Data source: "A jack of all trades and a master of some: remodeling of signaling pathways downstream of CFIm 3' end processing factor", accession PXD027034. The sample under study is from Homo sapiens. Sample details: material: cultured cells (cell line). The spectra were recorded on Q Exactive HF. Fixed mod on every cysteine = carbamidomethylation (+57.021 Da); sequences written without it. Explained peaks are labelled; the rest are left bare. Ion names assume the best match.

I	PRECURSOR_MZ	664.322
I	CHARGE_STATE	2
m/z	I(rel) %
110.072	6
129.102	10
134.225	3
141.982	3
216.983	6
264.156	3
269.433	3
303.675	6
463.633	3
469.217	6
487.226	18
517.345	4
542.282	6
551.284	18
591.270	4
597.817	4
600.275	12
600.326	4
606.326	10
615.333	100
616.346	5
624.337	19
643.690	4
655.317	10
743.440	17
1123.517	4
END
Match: unknown
Neutral mass: 1326.629 Da